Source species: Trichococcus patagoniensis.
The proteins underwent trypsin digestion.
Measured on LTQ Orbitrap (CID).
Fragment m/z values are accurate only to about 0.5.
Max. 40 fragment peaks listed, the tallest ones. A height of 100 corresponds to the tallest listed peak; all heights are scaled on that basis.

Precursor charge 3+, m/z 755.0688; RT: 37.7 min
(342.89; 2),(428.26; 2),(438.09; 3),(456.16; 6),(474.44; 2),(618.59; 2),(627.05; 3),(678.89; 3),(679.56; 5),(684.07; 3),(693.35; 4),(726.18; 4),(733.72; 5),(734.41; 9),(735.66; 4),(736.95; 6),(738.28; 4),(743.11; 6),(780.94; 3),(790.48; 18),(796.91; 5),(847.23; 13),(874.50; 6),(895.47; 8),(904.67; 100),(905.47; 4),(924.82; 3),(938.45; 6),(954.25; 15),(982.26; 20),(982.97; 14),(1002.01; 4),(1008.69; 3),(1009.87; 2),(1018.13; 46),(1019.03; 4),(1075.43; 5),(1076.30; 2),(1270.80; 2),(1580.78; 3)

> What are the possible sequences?
LDAGVDILNVSGGKDTAYIVSR
How sure: 0.99
Close rivals: nothing close

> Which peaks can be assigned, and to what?
428.26	a5+
438.09	b5-H2O+
474.44	y4+
790.48	y15++
847.23	y16++
904.67	y17++
954.25	y18++
982.26	y19++
1018.13	y20++
1075.43	y21++